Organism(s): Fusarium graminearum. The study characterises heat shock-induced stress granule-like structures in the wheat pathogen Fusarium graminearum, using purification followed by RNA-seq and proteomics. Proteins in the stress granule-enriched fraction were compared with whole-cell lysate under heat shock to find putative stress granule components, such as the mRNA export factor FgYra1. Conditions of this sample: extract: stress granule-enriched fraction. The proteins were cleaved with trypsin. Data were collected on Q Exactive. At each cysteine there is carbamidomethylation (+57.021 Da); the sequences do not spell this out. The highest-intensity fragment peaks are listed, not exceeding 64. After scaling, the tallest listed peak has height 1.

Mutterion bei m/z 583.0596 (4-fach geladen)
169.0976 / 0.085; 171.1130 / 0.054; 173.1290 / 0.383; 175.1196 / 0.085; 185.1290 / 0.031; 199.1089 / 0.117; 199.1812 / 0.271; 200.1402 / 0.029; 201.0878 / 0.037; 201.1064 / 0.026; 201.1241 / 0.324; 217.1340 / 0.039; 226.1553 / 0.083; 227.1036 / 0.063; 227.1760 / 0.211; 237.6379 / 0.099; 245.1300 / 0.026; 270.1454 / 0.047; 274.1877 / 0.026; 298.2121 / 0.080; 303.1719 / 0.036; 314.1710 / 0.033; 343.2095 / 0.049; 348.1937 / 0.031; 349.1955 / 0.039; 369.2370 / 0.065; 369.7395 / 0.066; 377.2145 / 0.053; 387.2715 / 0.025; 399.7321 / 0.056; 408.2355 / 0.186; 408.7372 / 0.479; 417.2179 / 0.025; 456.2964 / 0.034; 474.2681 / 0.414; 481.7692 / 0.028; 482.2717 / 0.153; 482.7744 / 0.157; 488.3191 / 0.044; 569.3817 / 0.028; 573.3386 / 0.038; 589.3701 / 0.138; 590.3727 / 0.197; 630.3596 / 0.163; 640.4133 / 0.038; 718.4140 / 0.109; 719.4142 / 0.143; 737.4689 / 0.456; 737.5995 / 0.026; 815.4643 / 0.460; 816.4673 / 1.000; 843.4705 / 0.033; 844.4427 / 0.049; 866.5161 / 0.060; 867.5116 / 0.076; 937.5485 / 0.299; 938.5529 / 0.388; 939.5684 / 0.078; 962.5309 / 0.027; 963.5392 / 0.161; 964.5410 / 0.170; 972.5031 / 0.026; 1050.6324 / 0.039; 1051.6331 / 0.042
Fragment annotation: 175.12 y(1) +R | 377.21 y(3) +TT | 474.27 y(4) +P | 237.64 y(4)++ | 573.34 y(5) +V | 630.36 y(6) +G | 843.47 y(8) +NV | 972.50 y(9) +E | 844.44 y(15)++ | 199.11 b(2) +TP | 270.15 b(3) +A | 417.22 b(4) +F | 171.11 a(2)
Plausible peptides:
- TPAFPKPDFDKLENVGVPTTR (good, 90%)
Chemical formula: C106H165N27O32 | Monoisotopic mass: 2328.2114 Da | Mass error: -0.9 ppm | Matched intensity: 14% | Organism: Gibberella zeae | Neutral mass: 2328.209 Da | Residues the ladder does not order: T1-P2, P5-K6, P7-L12, N14-V15